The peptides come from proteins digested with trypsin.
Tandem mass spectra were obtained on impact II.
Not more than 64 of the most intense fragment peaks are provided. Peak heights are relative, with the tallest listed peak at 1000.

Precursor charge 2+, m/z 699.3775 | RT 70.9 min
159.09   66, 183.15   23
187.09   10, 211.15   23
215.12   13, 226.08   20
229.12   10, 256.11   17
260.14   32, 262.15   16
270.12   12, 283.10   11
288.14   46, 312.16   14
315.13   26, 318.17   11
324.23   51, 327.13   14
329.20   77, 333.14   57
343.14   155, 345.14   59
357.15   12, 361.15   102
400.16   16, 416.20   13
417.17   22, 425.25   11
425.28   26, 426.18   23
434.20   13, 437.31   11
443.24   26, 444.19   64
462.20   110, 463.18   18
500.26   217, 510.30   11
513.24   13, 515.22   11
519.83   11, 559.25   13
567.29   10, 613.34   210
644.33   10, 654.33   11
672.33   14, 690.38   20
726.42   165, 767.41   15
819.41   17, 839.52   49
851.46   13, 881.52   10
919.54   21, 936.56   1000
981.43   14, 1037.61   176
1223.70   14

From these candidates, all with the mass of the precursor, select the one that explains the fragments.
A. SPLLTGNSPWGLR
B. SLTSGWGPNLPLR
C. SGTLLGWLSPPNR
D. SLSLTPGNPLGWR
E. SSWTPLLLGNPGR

Best fit: E

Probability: 0.99
Annotation:
936.56 → y9
500.26 → y5
613.34 → y6
1037.61 → y10
726.42 → y7
343.14 → b3-H2O
462.20 → b4
361.15 → b3
329.20 → y3
159.09 → imm. W
444.19 → b4-H2O
324.23 → internal PLL
839.52 → y8
288.14 → internal WT
260.14 → internal WT-CO
425.28 → internal TPLL
443.24 → y4
919.54 → y9-NH3
690.38 → precursor-H2O^2
767.41 → b7-H2O
672.33 → b6
1223.70 → y11
312.16 → y3-NH3
559.25 → b5
434.20 → a4
215.12 → y2-NH3
270.12 → internal WT-H2O
437.31 → internal PLLL
654.33 → b6-H2O
510.30 → y10-H2O^2